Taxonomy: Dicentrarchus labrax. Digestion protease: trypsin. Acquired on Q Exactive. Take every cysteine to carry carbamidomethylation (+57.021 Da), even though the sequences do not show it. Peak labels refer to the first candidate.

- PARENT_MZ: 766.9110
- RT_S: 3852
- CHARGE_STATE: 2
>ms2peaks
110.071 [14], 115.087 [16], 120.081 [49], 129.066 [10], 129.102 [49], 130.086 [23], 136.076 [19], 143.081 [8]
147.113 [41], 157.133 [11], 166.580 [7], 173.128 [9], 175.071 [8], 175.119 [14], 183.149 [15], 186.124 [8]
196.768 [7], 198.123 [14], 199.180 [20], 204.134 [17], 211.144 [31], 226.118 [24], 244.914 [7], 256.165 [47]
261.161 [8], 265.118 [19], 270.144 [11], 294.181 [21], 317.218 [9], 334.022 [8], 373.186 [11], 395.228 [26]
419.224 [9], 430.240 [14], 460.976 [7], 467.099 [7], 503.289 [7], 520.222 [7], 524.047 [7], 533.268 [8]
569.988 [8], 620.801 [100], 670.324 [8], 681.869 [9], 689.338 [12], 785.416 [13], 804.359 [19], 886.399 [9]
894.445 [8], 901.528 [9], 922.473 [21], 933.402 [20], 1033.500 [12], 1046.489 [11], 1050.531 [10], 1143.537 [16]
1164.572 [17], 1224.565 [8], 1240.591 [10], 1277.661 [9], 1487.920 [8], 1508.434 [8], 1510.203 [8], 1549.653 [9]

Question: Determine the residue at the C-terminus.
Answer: Lysine, written K.

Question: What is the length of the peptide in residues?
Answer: It contains 13 residues.

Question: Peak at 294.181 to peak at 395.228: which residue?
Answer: The residue matching the gap of 101.047 is threonine (T), residue mass 101.048.

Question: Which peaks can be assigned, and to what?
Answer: immonium H (110.071), a2 (115.087), immonium F (120.081), y1-H2O (129.102), y1-NH3 (130.086), immonium Y (136.076), b2 (143.081), y1 (147.113), b3 (256.165), y2 (294.181), y3 (395.228), y6 (785.416), b8-NH3 (894.445), y7 (922.473), y8-NH3 (1033.500), y8 (1050.531), y9 (1164.572), y10 (1277.661)

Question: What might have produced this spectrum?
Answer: AALLNQHYQVTFK, confident, 99%

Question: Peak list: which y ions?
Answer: y1, y2, y3, y6, y7, y8, y9 and y10.